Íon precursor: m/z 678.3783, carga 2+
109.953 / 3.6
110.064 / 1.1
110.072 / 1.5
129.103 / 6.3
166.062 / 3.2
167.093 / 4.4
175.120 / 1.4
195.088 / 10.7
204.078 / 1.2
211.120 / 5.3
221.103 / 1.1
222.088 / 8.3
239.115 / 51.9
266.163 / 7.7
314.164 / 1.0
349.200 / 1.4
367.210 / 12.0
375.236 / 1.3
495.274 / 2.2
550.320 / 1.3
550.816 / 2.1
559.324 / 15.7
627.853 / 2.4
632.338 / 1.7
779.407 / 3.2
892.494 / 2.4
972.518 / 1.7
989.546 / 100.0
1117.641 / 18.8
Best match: THKPLFQETVR (99%)
Modifications: none; Formula: C61H98N18O17; Theoretical neutral mass: 1354.7357 Da; Precursor error: +4.7 ppm; Cleavages seen: 8 of 10; Protein: Heterodisulfide reductase subunit A (SAMN02745219_00967, A0A1M6DM15); Stretches of unproven order: Q7-E8, T9-V10
Marked peaks:
109.953 / 3.6 none
110.064 / 1.1 none
110.072 / 1.5 immonium H
129.103 / 6.3 none
166.062 / 3.2 none
167.093 / 4.4 none
175.120 / 1.4 y1
195.088 / 10.7 none
204.078 / 1.2 none
211.120 / 5.3 a2
221.103 / 1.1 b2-H2O
222.088 / 8.3 none
239.115 / 51.9 b2
266.163 / 7.7 internal HK
314.164 / 1.0 none
349.200 / 1.4 b3-H2O
367.210 / 12.0 b3
375.236 / 1.3 y3
495.274 / 2.2 y8^2+
550.320 / 1.3 y9-H2O^2+
550.816 / 2.1 y9-NH3^2+
559.324 / 15.7 y9^2+
627.853 / 2.4 y10^2+
632.338 / 1.7 y5
779.407 / 3.2 y6
892.494 / 2.4 y7
972.518 / 1.7 y8-NH3
989.546 / 100.0 y8
1117.641 / 18.8 y9

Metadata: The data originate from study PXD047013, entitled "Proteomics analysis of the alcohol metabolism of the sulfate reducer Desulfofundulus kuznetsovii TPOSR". Organism: Desulfofundulus sp. TPOSR. Sample conditions: strain: TPOSR (DSM 110707); genome: GCF_011393055.1; material: cells; treatment: lactate (20 mM) as electron donor; time: mid-exponential phase. Proteolytic enzyme: trypsin. Recorded with HCD fragmentation (instrument: Orbitrap Exploris 480).